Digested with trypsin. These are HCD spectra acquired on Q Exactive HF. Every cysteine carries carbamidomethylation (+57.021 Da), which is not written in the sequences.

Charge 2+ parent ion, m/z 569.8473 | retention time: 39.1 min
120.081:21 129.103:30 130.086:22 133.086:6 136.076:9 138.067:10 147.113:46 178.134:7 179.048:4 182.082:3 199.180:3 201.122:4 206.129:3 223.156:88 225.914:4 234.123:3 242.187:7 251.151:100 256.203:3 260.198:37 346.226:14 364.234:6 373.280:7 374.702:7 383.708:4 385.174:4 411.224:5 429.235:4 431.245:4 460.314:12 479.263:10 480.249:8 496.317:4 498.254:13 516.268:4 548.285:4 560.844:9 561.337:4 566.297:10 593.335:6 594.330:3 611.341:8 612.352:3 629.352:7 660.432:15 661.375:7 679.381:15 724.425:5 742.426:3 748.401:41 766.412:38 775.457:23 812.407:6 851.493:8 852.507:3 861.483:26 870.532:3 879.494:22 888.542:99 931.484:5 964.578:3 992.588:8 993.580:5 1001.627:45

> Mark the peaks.
147.11 y1
260.20 y2
373.28 y3
460.31 y4
660.43 y6
775.46 y7
888.54 y8
1001.63 y9
251.15 b2
364.23 b3
479.26 b4
566.30 b5
679.38 b6
766.41 b7
383.71 b7++
879.49 b8
992.59 b9
129.10 y1-H2O
130.09 y1-NH3
242.19 y2-H2O
870.53 y8-H2O
346.23 b3-H2O
548.29 b5-H2O
661.38 b6-H2O
748.40 b7-H2O
374.70 b7-H2O++
861.48 b8-H2O
431.25 b8-H2O++
223.16 a2
560.84 parent-H2O++
561.34 parent-NH3++
201.12 internal-SL
429.24 internal-LLDS

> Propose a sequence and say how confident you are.
HLLDSLSILK (99%)